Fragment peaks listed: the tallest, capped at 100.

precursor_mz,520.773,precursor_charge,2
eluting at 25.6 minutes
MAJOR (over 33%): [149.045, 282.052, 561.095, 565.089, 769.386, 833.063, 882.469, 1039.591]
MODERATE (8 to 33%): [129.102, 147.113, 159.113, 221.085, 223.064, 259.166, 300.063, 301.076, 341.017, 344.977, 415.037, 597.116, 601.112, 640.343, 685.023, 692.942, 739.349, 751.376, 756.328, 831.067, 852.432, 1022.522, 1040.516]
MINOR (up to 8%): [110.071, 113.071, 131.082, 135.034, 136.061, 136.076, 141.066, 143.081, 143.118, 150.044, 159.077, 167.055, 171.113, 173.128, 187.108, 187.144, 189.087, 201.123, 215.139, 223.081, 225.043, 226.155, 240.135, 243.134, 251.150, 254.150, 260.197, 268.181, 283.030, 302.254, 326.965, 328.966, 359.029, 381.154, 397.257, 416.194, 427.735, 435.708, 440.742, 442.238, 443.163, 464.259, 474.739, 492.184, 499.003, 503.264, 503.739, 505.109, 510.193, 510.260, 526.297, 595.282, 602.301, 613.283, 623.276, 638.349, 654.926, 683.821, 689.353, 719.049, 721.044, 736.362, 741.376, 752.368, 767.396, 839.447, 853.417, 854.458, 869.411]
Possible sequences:
1. GTLENEHLK	firm, 99%
Intensity explained: 17%
Cleavages seen: 7 of 8
Protein match: Protein FAM193A (FAM193A, P78312)
Protein positions: 53-61
Protein's organism: Homo sapiens
Observed mass: 1039.531 Da
Stretches of unproven order: G1-T2
Peak identities:
* 147.113 = y1
* 260.197 = y2
* 397.257 = y3
* 526.297 = y4
* 640.343 = y5
* 769.386 = y6
* 882.469 = y7
* 159.077 = b2
* 129.102 = y1-18
* 751.376 = y6-18
* 141.066 = b2-18
* 254.150 = b3-18
* 131.082 = a2
* 110.071 = imm. H

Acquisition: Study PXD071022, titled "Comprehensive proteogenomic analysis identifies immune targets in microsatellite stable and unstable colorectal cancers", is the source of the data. Sample from Homo sapiens. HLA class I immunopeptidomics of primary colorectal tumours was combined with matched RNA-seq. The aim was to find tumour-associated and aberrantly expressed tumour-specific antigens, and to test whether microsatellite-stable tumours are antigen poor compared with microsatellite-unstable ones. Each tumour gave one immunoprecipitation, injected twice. Enzyme: none (no digestion step). Spectrometer: Orbitrap Ascend.